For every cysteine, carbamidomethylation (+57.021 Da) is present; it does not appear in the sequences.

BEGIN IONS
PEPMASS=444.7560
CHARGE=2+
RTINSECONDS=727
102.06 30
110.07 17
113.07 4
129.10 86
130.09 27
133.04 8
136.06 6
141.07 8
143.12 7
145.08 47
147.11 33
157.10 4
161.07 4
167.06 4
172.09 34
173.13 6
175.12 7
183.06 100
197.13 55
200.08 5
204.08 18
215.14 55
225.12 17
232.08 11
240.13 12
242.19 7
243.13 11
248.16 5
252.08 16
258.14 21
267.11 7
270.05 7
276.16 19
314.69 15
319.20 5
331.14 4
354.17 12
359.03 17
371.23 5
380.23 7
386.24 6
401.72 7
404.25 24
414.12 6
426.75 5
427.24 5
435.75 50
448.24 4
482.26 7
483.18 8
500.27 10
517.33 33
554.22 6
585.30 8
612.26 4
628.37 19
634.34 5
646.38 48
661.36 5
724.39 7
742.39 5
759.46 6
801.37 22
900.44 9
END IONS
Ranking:
1. ELELKEK, probability 0.98
Modified residues: none | Cleavages seen: 6 of 6 | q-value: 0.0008 | Residues the ladder does not order: none
Ions assigned: 147.11 is y1; 276.16 is y2; 404.25 is y3; 517.33 is y4; 646.38 is y5; 759.46 is y6; 380.23 is y6^2; 243.13 is b2; 742.39 is b6; 129.10 is y1-H2O; 130.09 is y1-NH3; 258.14 is y2-H2O; 386.24 is y3-H2O; 628.37 is y5-H2O; 314.69 is y5-H2O^2; 371.23 is y6-H2O^2; 225.12 is b2-H2O; 354.17 is b3-H2O; 724.39 is b6-H2O; 102.06 is a1; 215.14 is a2; 435.75 is precursor-H2O^2; 242.19 is internal LK; 500.27 is internal ELKE

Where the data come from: Material from Homo sapiens was analysed. Experimental condition: material: right atrium biopsy; clinical group: mitral valve regurgitation; fraction: 6. Protein cleavage by trypsin. Acquired on Q Exactive with HCD.